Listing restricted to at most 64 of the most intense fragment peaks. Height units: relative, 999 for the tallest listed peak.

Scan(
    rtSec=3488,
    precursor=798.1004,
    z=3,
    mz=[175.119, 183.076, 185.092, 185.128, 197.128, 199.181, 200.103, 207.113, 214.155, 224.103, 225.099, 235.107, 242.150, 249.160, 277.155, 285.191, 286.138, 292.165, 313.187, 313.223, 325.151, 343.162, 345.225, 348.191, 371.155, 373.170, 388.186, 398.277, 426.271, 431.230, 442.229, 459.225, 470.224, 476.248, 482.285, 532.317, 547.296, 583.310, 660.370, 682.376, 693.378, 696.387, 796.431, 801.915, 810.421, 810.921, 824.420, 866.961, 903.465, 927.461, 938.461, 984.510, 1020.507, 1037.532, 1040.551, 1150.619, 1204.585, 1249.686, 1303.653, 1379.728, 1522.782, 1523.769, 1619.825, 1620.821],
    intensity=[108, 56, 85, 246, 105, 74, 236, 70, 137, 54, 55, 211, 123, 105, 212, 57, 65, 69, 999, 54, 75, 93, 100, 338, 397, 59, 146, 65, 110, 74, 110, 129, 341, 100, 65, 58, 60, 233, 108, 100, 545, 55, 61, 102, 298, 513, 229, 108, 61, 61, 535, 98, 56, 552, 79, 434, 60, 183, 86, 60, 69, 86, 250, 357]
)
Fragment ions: 175.119 -> y1 | 185.092 -> PS internal | 185.128 -> b2 | 200.103 -> AQ internal | 207.113 -> YA-CO internal | 214.155 -> QI-CO internal | 235.107 -> YA internal | 242.150 -> QI internal | 249.160 -> IY-CO internal | 277.155 -> IY internal | 285.191 -> a3 | 286.138 -> GEV internal | 313.187 -> b3 | 345.225 -> y3 | 348.191 -> IYA internal | 371.155 -> PSGE internal | 373.170 -> SGEV internal | 398.277 -> a4 | 426.271 -> b4 | 470.224 -> PSGEV internal | 476.248 -> AQIY internal | 482.285 -> y4 | 583.310 -> PSGEVI internal | 660.370 -> b6 | 693.378 -> y6 | 801.915 -> y15-NH3^2 | 810.421 -> y15^2 | 810.921 -> y15^2 iso1 | 824.420 -> y7 | 866.961 -> y16^2 | 938.461 -> y8 | 1020.507 -> y9-NH3 | 1037.532 -> y9 | 1040.551 -> y19^2 | 1150.619 -> y10 | 1249.686 -> y11 | 1522.782 -> y14 | 1619.825 -> y15 | 1620.821 -> y15 iso1
Top hit: IAQIYALPSGEVIVNMPNHGLR
Certainty: 0.99
Calculated monoisotopic mass: 2391.2733 Da
Precursor error: +2.5 ppm
Share of listed intensity explained: 82%
Backbone bonds with an ion: 15 of 21
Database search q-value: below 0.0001
From protein: Vitellogenin-1-like (LOC103523873, A0A1S3DT76)
Location: 323-344
Order not fixed by the main ion series: I1-A2, Y5-A6, S9-E11, P17-N18, G20-L21

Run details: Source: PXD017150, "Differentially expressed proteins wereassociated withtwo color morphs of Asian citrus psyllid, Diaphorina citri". Derived from Diaphorina citri. Protein digestion was performed with trypsin. Source instrument: Q Exactive.